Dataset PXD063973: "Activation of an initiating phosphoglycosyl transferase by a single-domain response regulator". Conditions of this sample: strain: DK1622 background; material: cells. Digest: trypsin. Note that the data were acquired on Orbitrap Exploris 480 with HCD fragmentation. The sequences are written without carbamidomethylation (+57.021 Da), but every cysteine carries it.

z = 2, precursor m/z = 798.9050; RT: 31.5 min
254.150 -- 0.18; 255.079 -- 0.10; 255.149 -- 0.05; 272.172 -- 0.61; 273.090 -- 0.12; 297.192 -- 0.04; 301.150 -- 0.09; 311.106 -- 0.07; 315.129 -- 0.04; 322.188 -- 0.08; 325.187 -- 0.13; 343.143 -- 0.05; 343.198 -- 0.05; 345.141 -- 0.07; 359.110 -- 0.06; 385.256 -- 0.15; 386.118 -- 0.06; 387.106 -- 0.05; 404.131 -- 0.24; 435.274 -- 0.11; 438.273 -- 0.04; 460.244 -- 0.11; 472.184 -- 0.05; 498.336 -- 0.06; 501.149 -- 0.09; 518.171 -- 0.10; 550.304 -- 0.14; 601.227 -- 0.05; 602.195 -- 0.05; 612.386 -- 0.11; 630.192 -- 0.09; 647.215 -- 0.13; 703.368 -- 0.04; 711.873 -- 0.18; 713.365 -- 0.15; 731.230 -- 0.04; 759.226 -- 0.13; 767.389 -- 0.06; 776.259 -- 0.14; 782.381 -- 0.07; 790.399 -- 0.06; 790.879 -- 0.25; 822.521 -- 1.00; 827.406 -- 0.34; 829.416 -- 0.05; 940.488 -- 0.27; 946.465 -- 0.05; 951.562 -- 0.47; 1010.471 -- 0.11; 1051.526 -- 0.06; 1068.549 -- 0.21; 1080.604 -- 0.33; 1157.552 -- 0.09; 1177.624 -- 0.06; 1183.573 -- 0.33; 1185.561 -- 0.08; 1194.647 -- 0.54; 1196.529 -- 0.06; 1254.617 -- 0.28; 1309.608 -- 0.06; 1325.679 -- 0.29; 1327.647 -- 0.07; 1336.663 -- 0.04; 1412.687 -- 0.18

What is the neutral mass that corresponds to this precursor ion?
Multiplying (m/z − 1.00728) by 2 gives a neutral mass of 1595.795 Da.

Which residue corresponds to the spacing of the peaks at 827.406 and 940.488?
Measured gap 113.082 versus residue mass 113.084: a match to leucine or isoleucine (L/I).

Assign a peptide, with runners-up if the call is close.
ALSAADQLNYDLFR
Confidence: secure, 99%

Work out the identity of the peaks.
y(6) = 827.406, y(9) = 1183.573, y(10) = 1254.617, y(7) = 940.488, y(8) = 1068.549, y(12) = 1412.687, b(3)-H2O = 254.150, y(5) = 713.365, y(4) = 550.304, b(4)-H2O = 325.187, y(3) = 435.274, y(2) = 322.188, int. SAAD = 345.141, y(8)-NH3 = 1051.526, precursor-NH3++ = 790.399, b(4) = 343.198, int. ADQ = 315.129

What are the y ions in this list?
y2, y3, y4, y5, y6, y7, y8, y9, y10 and y12.

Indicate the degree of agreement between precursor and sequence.
theoretical_mz=798.9045; error=+0.7 ppm.

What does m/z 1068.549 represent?
What appears at m/z 1068.549 is y(8), namely the last 8 residues (QLNYDLFR), charge 1+.